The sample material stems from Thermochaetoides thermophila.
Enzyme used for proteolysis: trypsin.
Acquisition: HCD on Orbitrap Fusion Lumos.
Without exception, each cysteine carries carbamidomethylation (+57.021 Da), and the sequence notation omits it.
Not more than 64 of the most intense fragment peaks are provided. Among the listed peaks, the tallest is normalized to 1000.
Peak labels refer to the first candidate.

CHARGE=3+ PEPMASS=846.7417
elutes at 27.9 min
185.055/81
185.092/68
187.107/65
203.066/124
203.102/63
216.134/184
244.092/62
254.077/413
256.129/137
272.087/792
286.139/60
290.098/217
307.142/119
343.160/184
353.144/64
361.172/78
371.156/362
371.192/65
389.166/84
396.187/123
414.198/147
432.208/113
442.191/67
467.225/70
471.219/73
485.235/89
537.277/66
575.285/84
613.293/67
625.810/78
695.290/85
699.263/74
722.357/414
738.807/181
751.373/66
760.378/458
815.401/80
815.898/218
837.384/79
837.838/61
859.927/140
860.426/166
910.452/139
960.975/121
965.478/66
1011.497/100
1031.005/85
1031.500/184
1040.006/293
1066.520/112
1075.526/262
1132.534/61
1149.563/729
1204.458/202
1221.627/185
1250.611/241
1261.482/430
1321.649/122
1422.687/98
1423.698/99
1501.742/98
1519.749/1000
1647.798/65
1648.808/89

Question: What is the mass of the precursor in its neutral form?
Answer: The m/z less the proton mass (1.00728), all multiplied by 3, is 2537.203 Da.

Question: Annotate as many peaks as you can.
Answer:
mz,ion
537.28,y5
722.36,y7
837.38,y8
965.48,y9
1149.56,y11
575.29,y11(2+)
1250.61,y12
625.81,y12(2+)
1321.65,y13
1422.69,y14
1519.75,y15
760.38,y15(2+)
1647.80,y16
859.93,y17(2+)
910.45,y18(2+)
960.98,y19(2+)
1011.50,y20(2+)
1040.01,y21(2+)
1075.53,y22(2+)
203.07,b2
290.10,b3
389.17,b4
1132.53,y11-NH3
1501.74,y15-H2O
751.37,y15-H2O(2+)
815.40,y16-H2O(2+)
815.90,y16-NH3(2+)
1031.01,y21-H2O(2+)
1031.50,y21-NH3(2+)
1066.52,y22-H2O(2+)
185.06,b2-H2O
272.09,b3-H2O
371.16,b4-H2O
442.19,b5-H2O
361.17,a4
185.09,internal PS
187.11,internal SV
203.10,internal TT
216.13,internal SK
286.14,internal TPS
371.19,internal PTAT
485.24,internal PSKDG
613.29,internal PSKDGQ
860.43,y17(2+) M+1
1423.70,y14 M+1
1648.81,y16 M+1

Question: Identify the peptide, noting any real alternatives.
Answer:
1. DSSVAGTTTAQPTATPSKDGQGTFGR [99%]

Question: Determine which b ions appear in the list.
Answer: b2, b3 and b4.

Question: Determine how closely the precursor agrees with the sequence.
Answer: Taking 846.7404 as the calculated m/z, the error equals +1.5 ppm.

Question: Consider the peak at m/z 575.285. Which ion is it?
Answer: The signal at m/z 575.285 corresponds to y11(2+), namely the last 11 residues (PSKDGQGTFGR), charge 2+.

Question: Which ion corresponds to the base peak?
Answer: Identity of m/z 1519.749: y15 - the last 15 residues (PTATPSKDGQGTFGR), charge 1+.